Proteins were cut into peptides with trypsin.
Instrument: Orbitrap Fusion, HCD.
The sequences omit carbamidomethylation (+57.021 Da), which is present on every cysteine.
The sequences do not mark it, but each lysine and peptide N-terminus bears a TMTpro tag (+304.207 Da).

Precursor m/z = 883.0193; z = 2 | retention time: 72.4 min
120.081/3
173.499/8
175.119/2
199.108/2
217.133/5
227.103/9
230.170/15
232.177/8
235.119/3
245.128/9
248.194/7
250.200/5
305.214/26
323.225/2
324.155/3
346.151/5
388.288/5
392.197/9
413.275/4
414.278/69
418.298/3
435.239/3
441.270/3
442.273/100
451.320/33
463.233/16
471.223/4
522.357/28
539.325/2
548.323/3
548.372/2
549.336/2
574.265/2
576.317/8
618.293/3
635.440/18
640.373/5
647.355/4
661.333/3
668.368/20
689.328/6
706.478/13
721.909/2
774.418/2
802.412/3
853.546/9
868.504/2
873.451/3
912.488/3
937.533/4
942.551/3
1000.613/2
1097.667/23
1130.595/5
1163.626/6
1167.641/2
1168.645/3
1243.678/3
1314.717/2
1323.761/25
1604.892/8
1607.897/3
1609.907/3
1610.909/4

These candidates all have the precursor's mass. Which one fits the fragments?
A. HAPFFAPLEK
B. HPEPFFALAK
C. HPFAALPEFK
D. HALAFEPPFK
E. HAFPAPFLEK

Option B: HPEPFFALAK. The matched b and y ions number 4 for A, 16 for B, 6 for C, 5 for D and 4 for E.

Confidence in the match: 99%
Assignments: 442.273 = b1 | 414.278 = a1 | 451.320 = y1 | 522.357 = y2 | 305.214 = whole tag | 1323.761 = y9 | 1097.667 = y7 | 668.368 = b3 | 635.440 = y3 | 463.233 = PFFA internal | 706.478 = y4 | 853.546 = y5 | 245.128 = PF internal | 392.197 = PFF internal | 227.103 = PE internal | 576.317 = PFFAL internal | 689.328 = PEPFFA internal | 1130.595 = b7 | 640.373 = a3 | 217.133 = PF-CO internal | 647.355 = PFFALA internal | 471.223 = PEPF internal | 324.155 = PEP internal | 120.081 = imm(F) | 1243.678 = b8 | 618.293 = PEPFF internal | 912.488 = b5 | 549.336 = y7++ | 1314.717 = b9 | 539.325 = b2 | 1000.613 = y6 | 199.108 = PE-CO internal